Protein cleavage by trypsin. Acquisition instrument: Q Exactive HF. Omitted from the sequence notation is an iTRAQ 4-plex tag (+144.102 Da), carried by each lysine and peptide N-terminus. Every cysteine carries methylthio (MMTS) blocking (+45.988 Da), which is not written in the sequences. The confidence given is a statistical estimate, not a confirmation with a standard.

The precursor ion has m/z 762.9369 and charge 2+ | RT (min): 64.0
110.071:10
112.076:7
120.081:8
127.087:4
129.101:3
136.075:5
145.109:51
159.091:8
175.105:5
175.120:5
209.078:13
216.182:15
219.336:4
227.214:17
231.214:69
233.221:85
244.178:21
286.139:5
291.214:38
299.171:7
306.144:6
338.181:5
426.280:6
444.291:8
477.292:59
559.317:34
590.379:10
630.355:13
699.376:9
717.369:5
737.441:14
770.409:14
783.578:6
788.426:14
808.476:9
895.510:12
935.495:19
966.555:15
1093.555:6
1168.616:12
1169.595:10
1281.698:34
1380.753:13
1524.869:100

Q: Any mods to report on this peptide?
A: No modifications to list.

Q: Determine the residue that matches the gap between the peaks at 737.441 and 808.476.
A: A gap of 71.035 fits alanine (A), residue mass 71.037.

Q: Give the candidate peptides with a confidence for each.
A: VLSDASAFIWK [0.99]

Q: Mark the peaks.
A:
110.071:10 ?
112.076:7 ?
120.081:8 imm F
127.087:4 ?
129.101:3 ?
136.075:5 ?
145.109:51 intact tag
159.091:8 imm W
175.105:5 ?
175.120:5 ?
209.078:13 ?
216.182:15 a1
219.336:4 ?
227.214:17 ?
231.214:69 ?
233.221:85 ?
244.178:21 b1
286.139:5 ?
291.214:38 y1
299.171:7 ?
306.144:6 internal SAF
338.181:5 ?
426.280:6 b3-H2O
444.291:8 b3
477.292:59 y2
559.317:34 b4
590.379:10 y3
630.355:13 b5
699.376:9 b6-H2O
717.369:5 ?
737.441:14 y4
770.409:14 b7-H2O
783.578:6 ?
788.426:14 b7
808.476:9 y5
895.510:12 y6
935.495:19 b8
966.555:15 y7
1093.555:6 ?
1168.616:12 y9
1169.595:10 ?
1281.698:34 y10
1380.753:13 ?
1524.869:100 precursor